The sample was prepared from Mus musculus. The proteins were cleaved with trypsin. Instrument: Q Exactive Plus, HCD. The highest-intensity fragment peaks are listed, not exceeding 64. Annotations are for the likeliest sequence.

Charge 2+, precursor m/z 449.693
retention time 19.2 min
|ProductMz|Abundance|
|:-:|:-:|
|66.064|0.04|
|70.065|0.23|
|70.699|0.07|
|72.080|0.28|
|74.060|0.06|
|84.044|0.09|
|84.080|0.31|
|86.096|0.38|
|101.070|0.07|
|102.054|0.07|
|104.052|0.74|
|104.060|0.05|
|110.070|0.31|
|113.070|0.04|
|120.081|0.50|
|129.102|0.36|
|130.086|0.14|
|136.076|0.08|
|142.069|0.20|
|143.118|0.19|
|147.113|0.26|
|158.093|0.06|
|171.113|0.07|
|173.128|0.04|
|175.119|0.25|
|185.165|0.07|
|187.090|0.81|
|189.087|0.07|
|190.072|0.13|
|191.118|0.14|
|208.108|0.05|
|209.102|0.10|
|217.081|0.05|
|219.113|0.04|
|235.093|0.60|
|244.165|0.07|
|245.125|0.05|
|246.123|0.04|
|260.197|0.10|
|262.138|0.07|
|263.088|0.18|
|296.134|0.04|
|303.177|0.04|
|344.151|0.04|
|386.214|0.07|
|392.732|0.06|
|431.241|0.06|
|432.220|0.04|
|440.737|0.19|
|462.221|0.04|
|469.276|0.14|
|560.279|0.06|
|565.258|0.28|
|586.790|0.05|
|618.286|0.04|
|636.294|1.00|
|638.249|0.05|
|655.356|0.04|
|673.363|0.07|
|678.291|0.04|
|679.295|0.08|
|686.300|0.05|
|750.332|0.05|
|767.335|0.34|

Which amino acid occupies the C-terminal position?
Arginine, R.

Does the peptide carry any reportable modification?
None to report.

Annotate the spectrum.
175.119 y1 +R | 565.258 y5 | 636.294 y6 +A | 767.335 y7 +M | 263.088 b2 +MM | 158.093 y1-NH3 | 245.125 y2-NH3 | 432.220 y4-H2O | 618.286 y6-H2O | 235.093 a2 | 74.060 imm(T) | 104.052 imm(M)

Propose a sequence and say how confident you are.
MMADSTSR 98%

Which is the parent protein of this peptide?
V-type proton ATPase catalytic subunit A (Atp6v1a, P50516), residues 346 to 353.

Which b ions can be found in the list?
b2.